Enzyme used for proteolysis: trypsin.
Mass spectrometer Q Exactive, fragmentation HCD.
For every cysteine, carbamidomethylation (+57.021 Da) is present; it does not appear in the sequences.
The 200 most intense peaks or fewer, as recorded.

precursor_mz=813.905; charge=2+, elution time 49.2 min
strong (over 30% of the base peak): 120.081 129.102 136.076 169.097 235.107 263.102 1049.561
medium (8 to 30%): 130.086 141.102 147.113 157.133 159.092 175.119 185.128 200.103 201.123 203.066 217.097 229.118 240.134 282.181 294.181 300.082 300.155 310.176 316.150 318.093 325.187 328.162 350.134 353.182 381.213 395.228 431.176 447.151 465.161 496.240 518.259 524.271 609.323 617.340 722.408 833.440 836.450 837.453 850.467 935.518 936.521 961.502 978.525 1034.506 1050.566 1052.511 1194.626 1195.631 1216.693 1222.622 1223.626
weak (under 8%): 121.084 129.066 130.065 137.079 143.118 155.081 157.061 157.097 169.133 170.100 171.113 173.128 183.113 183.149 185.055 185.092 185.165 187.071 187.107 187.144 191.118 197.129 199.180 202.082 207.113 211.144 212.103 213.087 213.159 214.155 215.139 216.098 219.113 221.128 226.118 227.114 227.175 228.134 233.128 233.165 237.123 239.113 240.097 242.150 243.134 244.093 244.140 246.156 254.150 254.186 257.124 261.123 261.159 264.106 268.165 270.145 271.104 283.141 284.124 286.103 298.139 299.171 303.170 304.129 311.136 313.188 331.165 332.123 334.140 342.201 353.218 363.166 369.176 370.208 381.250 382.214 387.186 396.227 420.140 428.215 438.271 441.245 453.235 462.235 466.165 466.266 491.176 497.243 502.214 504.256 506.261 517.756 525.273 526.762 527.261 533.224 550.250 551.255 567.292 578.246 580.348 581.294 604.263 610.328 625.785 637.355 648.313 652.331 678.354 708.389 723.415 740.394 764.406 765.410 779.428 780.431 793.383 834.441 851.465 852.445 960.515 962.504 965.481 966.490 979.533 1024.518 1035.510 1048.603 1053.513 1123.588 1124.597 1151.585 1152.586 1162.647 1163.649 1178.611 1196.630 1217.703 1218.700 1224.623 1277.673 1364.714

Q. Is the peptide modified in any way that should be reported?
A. No, none to report.

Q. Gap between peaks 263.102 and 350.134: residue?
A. The interval measures 87.032 and matches serine (S), residue mass 87.032.

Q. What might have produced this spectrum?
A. {"FDSDLAQQILDAYK": 0.99}

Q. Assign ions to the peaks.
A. 120.081 [imm F] | 121.084 [imm F+i] | 129.102 [y1-18] | 130.086 [y1-17] | 136.076 [imm Y] | 137.079 [imm Y+i] | 147.113 [y1] | 157.133 [internal-LA-28] | 185.055 [internal-DS-18] | 185.128 [internal-LA] | 187.071 [internal-DA] | 199.180 [internal-IL-28] | 200.103 [internal-AQ] | 201.123 [internal-DL-28] | 203.066 [internal-DS] | 214.155 [internal-QI-28] | 227.175 [internal-IL] | 229.118 [internal-DL] | 235.107 [a2] | 242.150 [internal-QI] | 257.124 [internal-QQ] | 263.102 [b2] | 264.106 [b2+i] | 298.139 [internal-SDL-18] | 300.082 [internal-DSD-18] | 300.155 [internal-DLA] | 310.176 [y2] | 313.188 [internal-LAQ] | 316.150 [internal-SDL] | 318.093 [internal-DSD] | 328.162 [internal-AQQ] | 332.123 [b3-18] | 342.201 [internal-ILD] | 350.134 [b3] | 370.208 [internal-QQI] | 381.213 [y3] | 382.214 [y3+i] | 387.186 [internal-SDLA] | 428.215 [internal-DLAQ] | 431.176 [internal-DSDL] | 441.245 [internal-LAQQ] | 447.151 [b4-18] | 465.161 [b4] | 466.165 [b4+i] | 496.240 [y4] | 497.243 [y4+i] | 550.250 [a5] | 551.255 [a5+i] | 578.246 [b5] | 609.323 [y5] | 610.328 [y5+i] | 722.408 [y6] | 723.415 [y6+i] | 833.440 [y7-17] | 834.441 [y7-17+i] | 850.467 [y7] | 851.465 [y7+i] | 960.515 [y8-18] | 961.502 [y8-17] | 962.504 [y8-17+i] | 978.525 [y8] | 979.533 [y8+i] | 1049.561 [y9] | 1050.566 [y9+i] | 1162.647 [y10] | 1163.649 [y10+i] | 1277.673 [y11] | 1364.714 [y12]

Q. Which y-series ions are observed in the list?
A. y1, y2, y3, y4, y5, y6, y7, y8, y9, y10, y11 and y12.

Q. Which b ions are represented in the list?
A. b2, b3, b4 and b5.

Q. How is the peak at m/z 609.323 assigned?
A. The peak at m/z 609.323 belongs to y5, i.e. the last 5 residues (LDAYK), charge 1+.

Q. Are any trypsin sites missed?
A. No, none.